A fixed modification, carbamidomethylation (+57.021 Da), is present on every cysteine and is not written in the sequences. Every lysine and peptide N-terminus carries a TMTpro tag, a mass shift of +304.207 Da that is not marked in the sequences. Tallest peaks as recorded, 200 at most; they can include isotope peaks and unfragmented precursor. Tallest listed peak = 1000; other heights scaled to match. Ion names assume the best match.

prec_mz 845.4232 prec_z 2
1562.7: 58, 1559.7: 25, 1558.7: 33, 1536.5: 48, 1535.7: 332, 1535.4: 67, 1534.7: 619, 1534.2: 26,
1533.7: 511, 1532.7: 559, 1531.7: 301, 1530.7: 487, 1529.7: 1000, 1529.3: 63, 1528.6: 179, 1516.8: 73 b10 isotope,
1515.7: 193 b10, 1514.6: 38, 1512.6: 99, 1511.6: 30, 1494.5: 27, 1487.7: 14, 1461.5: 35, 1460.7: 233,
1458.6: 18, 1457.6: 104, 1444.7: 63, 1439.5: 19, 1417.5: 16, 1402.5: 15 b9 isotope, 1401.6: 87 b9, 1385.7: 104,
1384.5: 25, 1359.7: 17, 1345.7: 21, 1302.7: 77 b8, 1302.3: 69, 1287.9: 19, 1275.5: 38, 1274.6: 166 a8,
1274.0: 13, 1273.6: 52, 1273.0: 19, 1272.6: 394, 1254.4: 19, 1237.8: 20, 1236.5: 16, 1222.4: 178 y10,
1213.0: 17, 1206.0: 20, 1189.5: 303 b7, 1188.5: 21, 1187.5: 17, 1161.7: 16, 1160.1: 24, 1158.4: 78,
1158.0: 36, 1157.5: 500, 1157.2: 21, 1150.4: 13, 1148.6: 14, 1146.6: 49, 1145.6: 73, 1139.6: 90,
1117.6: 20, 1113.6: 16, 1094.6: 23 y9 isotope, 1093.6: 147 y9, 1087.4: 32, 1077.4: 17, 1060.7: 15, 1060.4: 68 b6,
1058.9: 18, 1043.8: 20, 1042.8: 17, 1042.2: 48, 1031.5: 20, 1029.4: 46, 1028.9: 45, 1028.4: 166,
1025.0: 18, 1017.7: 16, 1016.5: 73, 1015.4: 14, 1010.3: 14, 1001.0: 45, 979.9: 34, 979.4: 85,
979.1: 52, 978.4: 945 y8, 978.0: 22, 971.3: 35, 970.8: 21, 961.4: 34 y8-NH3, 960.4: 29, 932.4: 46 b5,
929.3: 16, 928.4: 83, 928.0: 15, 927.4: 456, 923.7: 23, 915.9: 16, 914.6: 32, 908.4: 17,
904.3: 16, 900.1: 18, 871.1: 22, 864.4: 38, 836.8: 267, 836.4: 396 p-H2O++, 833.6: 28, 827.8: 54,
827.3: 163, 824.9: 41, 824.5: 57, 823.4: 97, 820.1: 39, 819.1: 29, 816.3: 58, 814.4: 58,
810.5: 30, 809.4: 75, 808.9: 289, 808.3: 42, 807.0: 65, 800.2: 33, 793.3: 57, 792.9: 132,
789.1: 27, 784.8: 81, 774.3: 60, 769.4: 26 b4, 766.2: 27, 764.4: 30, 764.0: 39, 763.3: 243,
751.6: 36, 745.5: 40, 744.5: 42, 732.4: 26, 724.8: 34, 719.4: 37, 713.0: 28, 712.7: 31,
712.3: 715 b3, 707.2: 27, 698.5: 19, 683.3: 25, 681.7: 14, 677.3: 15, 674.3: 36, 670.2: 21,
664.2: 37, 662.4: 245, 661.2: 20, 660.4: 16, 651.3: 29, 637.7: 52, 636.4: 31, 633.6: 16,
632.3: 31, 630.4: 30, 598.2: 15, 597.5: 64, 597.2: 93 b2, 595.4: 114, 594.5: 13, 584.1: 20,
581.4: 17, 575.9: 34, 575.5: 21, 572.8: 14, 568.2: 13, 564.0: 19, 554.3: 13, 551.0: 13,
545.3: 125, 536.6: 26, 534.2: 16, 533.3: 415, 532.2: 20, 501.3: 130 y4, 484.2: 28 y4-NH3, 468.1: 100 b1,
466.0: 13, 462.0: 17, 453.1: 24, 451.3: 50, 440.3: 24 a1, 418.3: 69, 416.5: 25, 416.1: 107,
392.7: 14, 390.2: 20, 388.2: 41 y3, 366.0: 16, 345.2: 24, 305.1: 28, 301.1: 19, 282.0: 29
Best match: YEDGYQELVNR - near certain
PTMs: only the fixed ones
Formula: C68[13C]7H113N17[15N]2O25
Backbone bonds with an ion: 10 of 10
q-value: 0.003
Cleavage: one end was not made by the enzyme

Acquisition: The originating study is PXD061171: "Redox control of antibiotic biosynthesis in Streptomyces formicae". Taxonomy: Streptomyces formicae. Conditions of this sample: material: whole-cell biomass; medium: SFM agar; time: 5 days growth. Protease for the digest: trypsin. Fragmentation by CID; spectra measured on Orbitrap Eclipse. Fragment m/z values are accurate only to about 0.5.